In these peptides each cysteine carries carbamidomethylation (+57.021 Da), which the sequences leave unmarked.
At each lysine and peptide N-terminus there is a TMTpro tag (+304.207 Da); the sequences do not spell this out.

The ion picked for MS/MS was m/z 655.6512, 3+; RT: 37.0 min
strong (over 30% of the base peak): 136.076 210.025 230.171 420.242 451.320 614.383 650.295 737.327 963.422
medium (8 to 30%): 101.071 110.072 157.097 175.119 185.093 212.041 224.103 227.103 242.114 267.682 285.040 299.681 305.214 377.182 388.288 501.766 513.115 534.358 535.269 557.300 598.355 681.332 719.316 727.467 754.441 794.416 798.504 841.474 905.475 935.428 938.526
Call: N[Deamidated]DDSPEPSGYM[Oxidation]K
Confidence: high, 99%
Lower-ranked matches: none in contention
Precursor error: -0.6 ppm
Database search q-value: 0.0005
Observed mass: 1963.932 Da
Order not fixed by the main ion series: P5-E6, S8-Y10
Fragment ions:
451.320 y1
737.327 b4
650.295 b3
963.422 b6
136.076 Y immonium
420.242 b1
534.358 y2-CH4SO
305.214 cleaved tag
598.355 y2
719.316 b4-H2O
501.766 y6++
185.093 int. SP
157.097 int. SP-CO
935.428 a6
227.103 int. PE
224.103 int. PSG-H2O
754.441 y4-CH4SO
938.526 y6-CH4SO
905.475 y5
841.474 y5-CH4SO
299.681 y2++
242.114 int. PSG
267.682 y2-CH4SO++
535.269 b2

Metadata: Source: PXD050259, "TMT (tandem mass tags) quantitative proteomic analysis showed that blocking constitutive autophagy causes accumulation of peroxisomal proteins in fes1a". Species: Arabidopsis thaliana. The study asks how autophagy contributes to acquired thermotolerance in Arabidopsis lacking the HSP70 co-chaperone FES1a. atg7 and atg7 fes1a seedlings were heat-acclimated, exposed to lethal heat stress and allowed to recover for 24 h, with unstressed seedlings as controls, in three biological replicates. Proteomes were compared by TMT quantitative proteomics. Conditions of this sample: material: seedlings; medium: MS solid medium. The proteins had been digested by trypsin. Acquisition: HCD on Q Exactive HF.